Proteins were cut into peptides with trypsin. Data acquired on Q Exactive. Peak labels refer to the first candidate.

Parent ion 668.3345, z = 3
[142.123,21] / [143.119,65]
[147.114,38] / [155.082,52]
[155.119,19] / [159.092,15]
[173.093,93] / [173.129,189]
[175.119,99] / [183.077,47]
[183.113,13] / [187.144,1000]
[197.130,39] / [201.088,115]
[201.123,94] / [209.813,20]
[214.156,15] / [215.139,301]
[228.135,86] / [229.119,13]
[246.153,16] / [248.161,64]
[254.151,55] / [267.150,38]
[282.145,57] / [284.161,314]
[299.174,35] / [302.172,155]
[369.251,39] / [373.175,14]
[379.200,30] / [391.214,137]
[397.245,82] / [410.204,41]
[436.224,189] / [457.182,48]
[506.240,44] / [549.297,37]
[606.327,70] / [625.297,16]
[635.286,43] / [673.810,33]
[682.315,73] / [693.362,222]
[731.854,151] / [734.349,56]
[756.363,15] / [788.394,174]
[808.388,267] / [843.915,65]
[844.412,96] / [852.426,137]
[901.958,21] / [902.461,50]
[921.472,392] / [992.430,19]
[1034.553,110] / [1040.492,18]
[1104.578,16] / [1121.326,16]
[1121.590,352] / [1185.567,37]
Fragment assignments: 788.394 = y13++, 731.854 = y12++, 391.214 = y3, 852.426 = y14++, 201.088 = b2, 175.119 = y1, 844.412 = y14-NH3++ iso1, 173.093 = a2, 682.315 = y11++, 843.915 = y14-NH3++, 282.145 = b3-H2O, 734.349 = y6, 183.077 = b2-H2O, 506.240 = y4, 635.286 = y5, 410.204 = b4-H2O, 299.174 = internal AVQ, 673.810 = y11-NH3++, 901.958 = y15++, 992.430 = y8, 625.297 = y10++
Proposed peptide: EAVQLVNTREEVEDLCR
Confidence: 99%
Other candidates: none
PTMs: none | Chemical formula: C82H139N25O31S | Precursor error: +1.4 ppm | Matched intensity: 25% | Bond coverage: 12 of 16 | Observed mass: 2001.982 Da | Stretches of unproven order: E1-A2, T8-R9, L15-C16